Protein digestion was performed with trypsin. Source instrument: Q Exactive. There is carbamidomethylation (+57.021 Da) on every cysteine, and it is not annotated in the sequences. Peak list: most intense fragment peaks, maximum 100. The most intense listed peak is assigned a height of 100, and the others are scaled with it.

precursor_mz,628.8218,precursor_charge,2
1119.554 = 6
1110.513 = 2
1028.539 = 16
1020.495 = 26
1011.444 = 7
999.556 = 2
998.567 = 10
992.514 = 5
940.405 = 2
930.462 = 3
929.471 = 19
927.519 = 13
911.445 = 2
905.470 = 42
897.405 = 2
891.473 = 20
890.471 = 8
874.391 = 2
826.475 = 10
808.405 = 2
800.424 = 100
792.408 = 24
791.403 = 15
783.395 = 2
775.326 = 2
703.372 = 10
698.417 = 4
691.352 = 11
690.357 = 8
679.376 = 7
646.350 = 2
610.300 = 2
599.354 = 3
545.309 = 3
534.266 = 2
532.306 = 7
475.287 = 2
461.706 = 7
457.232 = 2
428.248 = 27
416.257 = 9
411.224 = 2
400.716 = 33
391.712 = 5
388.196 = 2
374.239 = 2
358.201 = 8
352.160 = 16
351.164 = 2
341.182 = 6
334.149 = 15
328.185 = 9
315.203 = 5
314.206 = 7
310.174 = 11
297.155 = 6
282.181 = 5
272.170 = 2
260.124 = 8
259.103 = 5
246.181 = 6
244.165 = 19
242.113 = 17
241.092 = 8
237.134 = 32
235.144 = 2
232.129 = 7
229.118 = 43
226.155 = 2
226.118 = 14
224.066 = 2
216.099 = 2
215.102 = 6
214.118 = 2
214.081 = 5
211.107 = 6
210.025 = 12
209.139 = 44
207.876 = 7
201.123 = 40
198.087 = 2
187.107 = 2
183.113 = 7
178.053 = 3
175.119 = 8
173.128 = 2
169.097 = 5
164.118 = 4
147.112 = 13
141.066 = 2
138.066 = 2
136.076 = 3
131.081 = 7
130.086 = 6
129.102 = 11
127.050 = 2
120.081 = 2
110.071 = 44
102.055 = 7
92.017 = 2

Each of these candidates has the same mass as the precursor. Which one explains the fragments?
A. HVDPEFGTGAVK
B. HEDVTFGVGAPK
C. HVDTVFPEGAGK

Chosen: A (HVDPEFGTGAVK). Count of matched b and y ions: 15 for A, 5 for B and 7 for C.

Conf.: probable
Peak annotations:
ion	m/z
immonium E	102.055
immonium H	110.071
immonium F	120.081
y1-18	129.102
y1-17	130.086
y1	147.112
internal GTG-18	198.087
a2	209.139
internal GTG	216.099
b2	237.134
y2	246.181
b3-18	334.149
b3	352.160
y4	374.239
b9-18^2	461.706
y5	475.287
y6	532.306
y7	679.376
y8-17	791.403
y8	808.405
y9	905.470
b9	940.405
b10	1011.444
y10	1020.495
b11	1110.513
y11	1119.554